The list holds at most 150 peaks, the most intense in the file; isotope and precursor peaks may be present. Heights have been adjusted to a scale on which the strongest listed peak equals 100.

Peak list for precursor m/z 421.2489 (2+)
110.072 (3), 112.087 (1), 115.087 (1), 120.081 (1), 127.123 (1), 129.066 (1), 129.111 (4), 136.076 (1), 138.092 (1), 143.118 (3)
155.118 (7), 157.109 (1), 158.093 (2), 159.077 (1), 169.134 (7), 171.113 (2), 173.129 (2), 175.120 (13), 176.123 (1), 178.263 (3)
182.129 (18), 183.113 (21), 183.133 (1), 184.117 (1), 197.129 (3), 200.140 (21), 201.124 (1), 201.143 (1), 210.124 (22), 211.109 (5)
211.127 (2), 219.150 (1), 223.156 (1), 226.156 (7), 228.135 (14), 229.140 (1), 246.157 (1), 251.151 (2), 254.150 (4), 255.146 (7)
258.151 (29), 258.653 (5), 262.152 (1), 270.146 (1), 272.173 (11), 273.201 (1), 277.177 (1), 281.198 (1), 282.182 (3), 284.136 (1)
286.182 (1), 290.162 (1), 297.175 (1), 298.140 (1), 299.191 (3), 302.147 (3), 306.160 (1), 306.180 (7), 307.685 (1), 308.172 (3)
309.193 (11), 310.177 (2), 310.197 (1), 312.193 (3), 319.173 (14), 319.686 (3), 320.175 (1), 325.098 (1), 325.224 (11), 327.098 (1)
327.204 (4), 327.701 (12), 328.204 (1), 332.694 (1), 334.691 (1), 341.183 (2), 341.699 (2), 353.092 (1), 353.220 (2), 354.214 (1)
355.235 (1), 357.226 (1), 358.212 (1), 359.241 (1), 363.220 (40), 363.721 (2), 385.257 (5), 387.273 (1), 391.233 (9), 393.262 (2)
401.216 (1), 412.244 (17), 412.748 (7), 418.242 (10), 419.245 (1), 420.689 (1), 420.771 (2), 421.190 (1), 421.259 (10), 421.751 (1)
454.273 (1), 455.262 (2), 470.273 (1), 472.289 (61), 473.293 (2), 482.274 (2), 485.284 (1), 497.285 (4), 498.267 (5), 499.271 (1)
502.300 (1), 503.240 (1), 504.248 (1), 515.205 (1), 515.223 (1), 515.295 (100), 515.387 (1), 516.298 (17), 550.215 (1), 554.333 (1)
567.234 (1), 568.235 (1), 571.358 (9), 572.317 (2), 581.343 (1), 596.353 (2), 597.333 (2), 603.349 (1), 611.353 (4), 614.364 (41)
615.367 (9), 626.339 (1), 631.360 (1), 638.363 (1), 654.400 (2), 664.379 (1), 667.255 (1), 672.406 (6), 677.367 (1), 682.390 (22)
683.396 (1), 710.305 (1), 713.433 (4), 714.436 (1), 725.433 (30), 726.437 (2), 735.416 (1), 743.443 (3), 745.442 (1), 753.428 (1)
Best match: QVVPVGSR
Certainty: 99%
Runners-up: n/a
PTMs: none
Elemental formula: C36H64N12O11
Theoretical neutral mass: 840.4818 Da
Precursor mass error: +1.8 ppm
Backbone bonds with an ion: 7 of 7
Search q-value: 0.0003
Protein match: Beta-1,2-glucan production associated transmembrane protein (ndvB, Q2K345)
Residues: 1311-1318
Species: Rhizobium etli
Measured neutral mass: 840.483 Da
Order not fixed by the main ion series: none
Identified fragments:
mz,ion
515.30,y_5
614.36,y_6
258.15,y_5^2
210.12,b_2-H2O
200.14,a_2
412.24,parent-H2O^2
516.30,y_5 iso1
319.17,y_3
228.14,b_2
175.12,y_1
309.19,b_3-H2O
418.24,y_4
615.37,y_6 iso1
169.13,VP-CO internal
412.75,parent-H2O^2 iso1
211.11,b_2-NH3
258.65,y_5^2 iso1
498.27,y_5-NH3
254.15,PVG internal
713.43,y_7
327.20,b_3
497.29,y_5-H2O
197.13,VP internal
302.15,y_3-NH3
597.33,y_6-NH3
310.18,b_3-NH3
353.22,VPVG internal
341.18,PVGS internal
158.09,y_1-NH3
596.35,y_6-H2O
211.13,b_2-H2O iso1
112.09,R-NH3 immonium
419.25,y_4 iso1
201.14,a_2 iso1
310.20,b_3-H2O iso1
401.22,y_4-NH3
714.44,y_7 iso1
320.18,y_3 iso1
229.14,b_2 iso1
328.20,b_3 iso1
176.12,y_1 iso1
307.69,y_6^2
157.11,y_1-H2O
499.27,y_5-NH3 iso1
262.15,y_2

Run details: Species sampled: Rhizobium etli CFN 42. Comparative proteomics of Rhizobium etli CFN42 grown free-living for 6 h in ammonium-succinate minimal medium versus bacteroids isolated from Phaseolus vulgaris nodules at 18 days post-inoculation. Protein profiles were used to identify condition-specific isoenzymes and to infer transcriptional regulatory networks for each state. Recorded for this sample: strain: CFN42; material: free-living cells; setting: free-living culture; time: 6 h growth; medium: minimal medium with ammonium chloride and succinate. Cleavage enzyme: trypsin. For these measurements the instrument was LTQ and fragmentation was done by HCD.